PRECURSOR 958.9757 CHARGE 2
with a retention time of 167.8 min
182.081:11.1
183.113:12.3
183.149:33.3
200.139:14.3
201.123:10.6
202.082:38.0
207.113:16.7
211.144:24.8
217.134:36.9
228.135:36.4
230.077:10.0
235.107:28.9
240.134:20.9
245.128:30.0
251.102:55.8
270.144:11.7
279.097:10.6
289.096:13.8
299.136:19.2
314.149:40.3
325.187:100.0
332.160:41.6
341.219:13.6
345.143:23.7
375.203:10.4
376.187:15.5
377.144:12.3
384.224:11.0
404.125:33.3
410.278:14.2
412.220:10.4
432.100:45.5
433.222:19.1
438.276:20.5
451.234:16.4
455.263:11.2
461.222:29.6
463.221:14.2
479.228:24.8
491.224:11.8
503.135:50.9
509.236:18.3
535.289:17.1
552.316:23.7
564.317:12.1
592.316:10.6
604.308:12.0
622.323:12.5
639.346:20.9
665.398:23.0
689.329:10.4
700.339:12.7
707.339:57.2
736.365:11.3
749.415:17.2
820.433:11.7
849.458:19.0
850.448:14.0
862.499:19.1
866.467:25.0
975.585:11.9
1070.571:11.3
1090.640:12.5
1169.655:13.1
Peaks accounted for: y1 at 182.08 | b2 at 202.08 | b3 at 299.14 | y2 at 345.14 | a4 at 384.22 | b4 at 412.22 | b5-NH3 at 509.24 | b6-NH3 at 622.32 | b6 at 639.35 | b7-NH3 at 736.37 | b8-NH3 at 849.46 | b8 at 866.47
Shortlist:
1. SNPLNINLPFSFIDYY, 90%
Molecular formula: C92H129N19O26 | Calculated mass: 1915.9356 Da | Backbone bonds with an ion: 7 of 15 | Specificity: one end was not made by the enzyme | Order taken from the database: S1-N2, N5-I6, N7-L8, P9-D14

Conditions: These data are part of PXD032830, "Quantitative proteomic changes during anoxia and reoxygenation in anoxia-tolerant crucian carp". Recorded for this sample: organism: Carassius carassius. The digesting enzyme was trypsin. Which instrument? Q Exactive.